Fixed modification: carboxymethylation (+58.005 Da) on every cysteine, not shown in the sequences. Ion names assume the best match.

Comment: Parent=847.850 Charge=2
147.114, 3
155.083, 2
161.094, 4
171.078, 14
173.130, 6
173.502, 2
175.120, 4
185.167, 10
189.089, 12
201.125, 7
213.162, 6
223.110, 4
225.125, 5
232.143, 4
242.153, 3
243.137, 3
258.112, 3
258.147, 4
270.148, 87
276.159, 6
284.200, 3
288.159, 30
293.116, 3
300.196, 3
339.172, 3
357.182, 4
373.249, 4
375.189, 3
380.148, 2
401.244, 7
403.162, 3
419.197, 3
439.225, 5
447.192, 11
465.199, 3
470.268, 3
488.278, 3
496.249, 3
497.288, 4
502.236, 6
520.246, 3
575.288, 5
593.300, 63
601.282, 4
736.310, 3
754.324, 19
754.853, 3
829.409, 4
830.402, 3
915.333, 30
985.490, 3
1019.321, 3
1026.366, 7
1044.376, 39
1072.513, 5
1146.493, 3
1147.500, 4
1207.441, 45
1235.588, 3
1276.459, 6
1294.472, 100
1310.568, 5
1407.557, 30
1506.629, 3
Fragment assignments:
* 147.114 = y1 +K
* 276.159 = y2 +E
* 439.225 = y3 +Y
* 496.249 = y4 +G
* 593.300 = y5 +P
* 754.324 = y6 +C
* 915.333 = y7 +C
* 1044.376 = y8 +E
* 1207.441 = y9 +Y
* 1294.472 = y10 +S
* 1407.557 = y11 +I
* 1506.629 = y12 +V
* 189.089 = b2 +ST
* 288.159 = b3 +V
* 401.244 = b4 +I
* 488.278 = b5 +S
* 258.147 = y2-18
* 575.288 = y5-18
* 736.310 = y6-18
* 1026.366 = y8-18
* 1276.459 = y10-18
* 171.078 = b2-18
* 270.148 = b3-18
* 470.268 = b5-18
* 161.094 = a2
* 373.249 = a4
* 155.083 = int PG
* 173.130 = int TV-28
* 185.167 = int VI-28
* 201.125 = int TV
* 213.162 = int VI
* 293.116 = int YE
* 300.196 = int VIS
* 380.148 = int SYE
* 447.192 = int PGYE
Candidates, best first:
- STVISYECCPGYEK (confidence 99%)
PTMs: only the fixed ones
Molecular formula: C72H107N15O28S2
Monoisotopic mass: 1693.6851 Da
Explained intensity: 86%
Bond coverage: 12 of 13
Stretches of unproven order: S1-T2

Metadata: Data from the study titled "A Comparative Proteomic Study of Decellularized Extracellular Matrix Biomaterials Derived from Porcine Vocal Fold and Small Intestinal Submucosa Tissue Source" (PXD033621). Taxonomy: Sus scrofa. Experimental condition: material: small intestinal submucosa; treatment: decellularized (commercial). Digestion was done with trypsin. Measurements were performed with Orbitrap Fusion as the instrument.